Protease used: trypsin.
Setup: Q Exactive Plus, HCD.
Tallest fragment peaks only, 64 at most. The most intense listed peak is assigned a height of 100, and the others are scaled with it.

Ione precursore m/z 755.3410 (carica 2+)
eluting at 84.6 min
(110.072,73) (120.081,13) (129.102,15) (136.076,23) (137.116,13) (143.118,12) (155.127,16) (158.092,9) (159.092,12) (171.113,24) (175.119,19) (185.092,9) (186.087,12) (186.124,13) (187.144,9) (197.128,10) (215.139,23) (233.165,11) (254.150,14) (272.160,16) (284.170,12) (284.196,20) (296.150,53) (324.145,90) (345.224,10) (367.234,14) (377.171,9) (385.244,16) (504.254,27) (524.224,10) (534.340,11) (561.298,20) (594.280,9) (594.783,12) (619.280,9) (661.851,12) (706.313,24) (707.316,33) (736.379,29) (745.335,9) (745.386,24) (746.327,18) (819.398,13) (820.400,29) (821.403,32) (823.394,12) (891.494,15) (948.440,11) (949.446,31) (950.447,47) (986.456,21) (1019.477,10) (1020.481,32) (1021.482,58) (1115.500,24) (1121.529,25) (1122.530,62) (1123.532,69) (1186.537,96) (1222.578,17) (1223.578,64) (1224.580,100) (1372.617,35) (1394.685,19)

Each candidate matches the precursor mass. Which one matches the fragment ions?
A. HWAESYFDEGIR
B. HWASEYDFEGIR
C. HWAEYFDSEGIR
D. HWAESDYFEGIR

The answer is C. Matching the b and y ions to the spectrum gives 8 for A, 6 for B, 10 for C and 8 for D.

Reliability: confident
Ion assignments:
110.07: imm(H)
120.08: imm(F)
136.08: imm(Y)
158.09: y1-17
159.09: imm(W)
175.12: y1
296.15: a2
324.15: b2
345.22: y3
377.17: b3-18
524.22: b4
561.30: y5
823.39: y7
986.46: y8
1115.50: y9
1186.54: y10
1372.62: y11